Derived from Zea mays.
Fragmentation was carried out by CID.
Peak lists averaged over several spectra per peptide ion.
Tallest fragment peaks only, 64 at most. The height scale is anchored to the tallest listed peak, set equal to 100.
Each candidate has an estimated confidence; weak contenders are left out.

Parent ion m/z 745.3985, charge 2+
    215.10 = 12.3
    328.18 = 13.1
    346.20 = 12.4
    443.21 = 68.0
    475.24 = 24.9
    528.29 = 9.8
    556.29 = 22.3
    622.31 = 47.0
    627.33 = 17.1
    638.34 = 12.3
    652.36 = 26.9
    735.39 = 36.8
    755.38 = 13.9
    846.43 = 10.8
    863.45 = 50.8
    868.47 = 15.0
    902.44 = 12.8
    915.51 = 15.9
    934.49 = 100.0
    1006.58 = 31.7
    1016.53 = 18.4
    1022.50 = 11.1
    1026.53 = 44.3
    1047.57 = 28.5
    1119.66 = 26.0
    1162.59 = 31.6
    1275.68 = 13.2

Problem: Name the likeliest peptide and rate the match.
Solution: DVLDIAQIFEAQK [0.99]

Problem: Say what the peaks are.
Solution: 215.10 b2 | 328.18 b3 | 346.20 y3 | 443.21 b4 | 475.24 y4 | 528.29 a5 | 556.29 b5 | 622.31 y5 | 627.33 b6 | 638.34 y11²⁺ | 735.39 y6 | 755.38 b7 | 863.45 y7 | 868.47 b8 | 934.49 y8 | 1047.57 y9 | 1162.59 y10 | 1275.68 y11

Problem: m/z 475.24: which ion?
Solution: For m/z 475.24, the assignment is y4: the last 4 residues (EAQK), charge 1+.

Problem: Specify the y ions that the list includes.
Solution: y3, y4, y5, y6, y7, y8, y9, y10 and y11.

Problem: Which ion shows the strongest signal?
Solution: The identity of the m/z 934.49 peak is y8: the last 8 residues (AQIFEAQK), charge 1+.

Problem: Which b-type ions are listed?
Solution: b2, b3, b4, b5, b6, b7 and b8.